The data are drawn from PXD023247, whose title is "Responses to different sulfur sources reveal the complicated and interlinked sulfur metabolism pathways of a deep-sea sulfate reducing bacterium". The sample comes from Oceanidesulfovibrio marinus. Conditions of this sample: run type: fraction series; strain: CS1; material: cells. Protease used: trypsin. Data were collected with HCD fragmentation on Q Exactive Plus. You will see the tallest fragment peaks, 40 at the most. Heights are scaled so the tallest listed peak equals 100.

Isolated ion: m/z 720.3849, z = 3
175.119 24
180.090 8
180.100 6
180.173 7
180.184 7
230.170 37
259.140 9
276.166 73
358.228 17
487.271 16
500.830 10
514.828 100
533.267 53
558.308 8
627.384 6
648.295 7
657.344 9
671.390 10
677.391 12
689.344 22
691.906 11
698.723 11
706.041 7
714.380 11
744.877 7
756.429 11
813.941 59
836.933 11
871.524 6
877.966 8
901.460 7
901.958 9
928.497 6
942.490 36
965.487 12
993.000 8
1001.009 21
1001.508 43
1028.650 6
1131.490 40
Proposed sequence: [+229.1629]-QEALK[+229.1629]PGAEEDQETR
Posterior probability: 99%
Alternative assignments: nothing close
Modifications: a TMT 6/10/11-plex tag on the N-terminus and a TMT 6/10/11-plex tag on K5
Elemental formula: C85[13C]8H153N23[15N]2O33
Precursor mass error: +2.6 ppm
Share of listed intensity explained: 75%
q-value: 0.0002
Neutral mass: 2158.133 Da
Peaks accounted for:
* 175.119 = y1
* 276.166 = y2
* 533.267 = y4
* 648.295 = y5
* 1131.490 = y10
* 744.877 = y11^2
* 836.933 = y13^2
* 901.460 = y14^2
* 358.228 = b1
* 487.271 = b2
* 558.308 = b3
* 671.390 = b4
* 1028.650 = b5
* 514.828 = b5^2
* 627.384 = b8^2
* 691.906 = b9^2
* 756.429 = b10^2
* 813.941 = b11^2
* 877.966 = b12^2
* 942.490 = b13^2
* 259.140 = y2-17
* 714.380 = p-18^3
* 230.170 = cleaved tag
* 901.958 = y14^2 iso1